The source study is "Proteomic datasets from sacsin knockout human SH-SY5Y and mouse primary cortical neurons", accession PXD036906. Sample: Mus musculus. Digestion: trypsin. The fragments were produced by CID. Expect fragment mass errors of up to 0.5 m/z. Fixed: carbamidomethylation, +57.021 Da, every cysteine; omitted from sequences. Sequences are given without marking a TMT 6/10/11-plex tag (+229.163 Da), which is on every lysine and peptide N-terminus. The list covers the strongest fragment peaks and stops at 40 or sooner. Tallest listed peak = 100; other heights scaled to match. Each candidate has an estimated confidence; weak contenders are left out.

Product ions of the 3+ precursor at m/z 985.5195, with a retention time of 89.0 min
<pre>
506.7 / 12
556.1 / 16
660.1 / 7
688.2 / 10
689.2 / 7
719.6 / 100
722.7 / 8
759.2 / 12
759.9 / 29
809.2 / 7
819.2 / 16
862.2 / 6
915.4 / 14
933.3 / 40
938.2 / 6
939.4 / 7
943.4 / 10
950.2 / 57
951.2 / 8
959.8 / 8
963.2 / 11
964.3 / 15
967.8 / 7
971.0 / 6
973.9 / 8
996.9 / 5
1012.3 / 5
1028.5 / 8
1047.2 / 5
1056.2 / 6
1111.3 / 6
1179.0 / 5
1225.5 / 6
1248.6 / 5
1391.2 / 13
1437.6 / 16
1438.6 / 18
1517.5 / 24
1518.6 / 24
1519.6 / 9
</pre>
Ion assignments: 862.2 [y7], 963.2 [y8], 1517.5 [y13], 759.2 [y13²⁺], 809.2 [y14²⁺], 688.2 [b5], 1012.3 [b8], 506.7 [b8²⁺], 1111.3 [b9], 556.1 [b9²⁺], 1437.6 [b12], 719.6 [b12²⁺], 1047.2 [b18²⁺], 1391.2 [b24²⁺], 1438.6 [b12 isotope], 1518.6 [y13 isotope]
Likeliest peptide: STQAAPQVVLNVPETQVTCLEN[Deamidated]GLR
Estimated probability: 75%
Close rivals: none
Neutral mass: 2953.537 Da